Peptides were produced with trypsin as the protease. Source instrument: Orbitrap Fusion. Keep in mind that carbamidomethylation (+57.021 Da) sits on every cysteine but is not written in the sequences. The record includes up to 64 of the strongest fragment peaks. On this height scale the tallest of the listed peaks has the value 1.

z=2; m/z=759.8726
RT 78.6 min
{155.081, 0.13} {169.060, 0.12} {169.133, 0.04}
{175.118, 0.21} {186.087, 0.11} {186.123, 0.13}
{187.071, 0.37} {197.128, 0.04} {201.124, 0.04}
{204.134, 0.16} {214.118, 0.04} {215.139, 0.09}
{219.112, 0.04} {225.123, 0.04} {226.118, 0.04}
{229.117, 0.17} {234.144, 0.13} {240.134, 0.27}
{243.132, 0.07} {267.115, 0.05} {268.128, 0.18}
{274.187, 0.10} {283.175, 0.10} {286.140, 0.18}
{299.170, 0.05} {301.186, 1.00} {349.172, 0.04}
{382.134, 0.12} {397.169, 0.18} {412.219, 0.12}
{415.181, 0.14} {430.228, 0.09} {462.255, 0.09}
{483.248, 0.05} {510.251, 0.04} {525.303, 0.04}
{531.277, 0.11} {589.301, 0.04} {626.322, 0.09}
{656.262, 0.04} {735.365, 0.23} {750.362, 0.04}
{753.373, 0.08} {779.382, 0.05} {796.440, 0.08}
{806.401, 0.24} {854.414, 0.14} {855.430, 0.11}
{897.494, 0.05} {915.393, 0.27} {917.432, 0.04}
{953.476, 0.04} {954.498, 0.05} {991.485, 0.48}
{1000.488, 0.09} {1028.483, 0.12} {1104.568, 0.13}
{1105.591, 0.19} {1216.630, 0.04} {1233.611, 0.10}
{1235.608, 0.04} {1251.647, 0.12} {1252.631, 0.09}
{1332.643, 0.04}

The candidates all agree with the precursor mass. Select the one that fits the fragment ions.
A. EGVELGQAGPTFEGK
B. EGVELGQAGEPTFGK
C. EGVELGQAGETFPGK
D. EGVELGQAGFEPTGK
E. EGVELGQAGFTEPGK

Answer: E, EGVELGQAGFTEPGK. The number of matched b and y ions is 9 for A, 9 for B, 10 for C, 10 for D and 12 for E.

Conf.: 99%
Fragment ions: [(301.186, "y3"), (991.485, "y10"), (187.071, "b2"), (806.401, "y8"), (735.365, "y7"), (286.140, "b3"), (397.169, "b4-H2O"), (268.128, "b3-H2O"), (229.117, "VE internal"), (204.134, "y2"), (415.181, "b4"), (1104.568, "y11"), (186.123, "y2-H2O"), (155.081, "PG internal"), (412.219, "y4-H2O"), (169.060, "b2-H2O"), (531.277, "y5"), (186.087, "GQ internal"), (1233.611, "y12"), (283.175, "y3-H2O"), (215.139, "EL-CO internal"), (430.228, "y4"), (243.132, "EL internal"), (299.170, "LGQ internal"), (510.251, "b5-H2O"), (917.432, "y9-NH3"), (201.124, "VE-CO internal"), (225.123, "EL-H2O internal")]